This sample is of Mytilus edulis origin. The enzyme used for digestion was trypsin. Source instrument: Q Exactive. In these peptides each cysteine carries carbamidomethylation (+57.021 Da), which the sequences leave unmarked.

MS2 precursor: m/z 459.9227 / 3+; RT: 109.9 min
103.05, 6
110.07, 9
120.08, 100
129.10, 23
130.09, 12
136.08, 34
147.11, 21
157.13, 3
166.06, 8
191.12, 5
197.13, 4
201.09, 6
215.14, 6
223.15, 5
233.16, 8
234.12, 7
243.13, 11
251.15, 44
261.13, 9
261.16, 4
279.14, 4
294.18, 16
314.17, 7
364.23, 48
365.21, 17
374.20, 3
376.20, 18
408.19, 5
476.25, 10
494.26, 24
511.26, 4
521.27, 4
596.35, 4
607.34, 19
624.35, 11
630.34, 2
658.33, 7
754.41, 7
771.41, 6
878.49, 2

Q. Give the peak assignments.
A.
- 120.08: imm(F)
- 364.23: b3
- 251.15: b2
- 136.08: imm(Y)
- 494.26: y4
- 129.10: y1-H2O
- 147.11: y1
- 607.34: y5
- 365.21: y3
- 294.18: y2
- 130.09: y1-NH3
- 624.35: b5
- 243.13: int. IE
- 476.25: y4-H2O
- 110.07: imm(H)
- 233.16: int. FI-CO
- 314.17: int. IEA
- 754.41: y6
- 771.41: b6
- 215.14: int. IE-CO
- 201.09: int. EA
- 223.15: a2
- 408.19: int. PYF
- 596.35: a5
- 261.16: int. FI
- 511.26: int. HIPY
- 521.27: int. IPYF
- 374.20: int. IPY

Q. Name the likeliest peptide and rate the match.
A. IHIPYFIEAFK (prob. 0.99)

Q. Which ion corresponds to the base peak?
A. That's imm(F) at m/z 120.08, in other words the immonium ion of phenylalanine.

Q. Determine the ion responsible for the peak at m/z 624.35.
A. m/z: 624.35 | Ion: b5 | Description: the first 5 residues (IHIPY), charge 1+

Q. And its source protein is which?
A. SMP-LTD domain-containing protein (MEDL_28915, A0A8S3SA73), residues 738 to 748.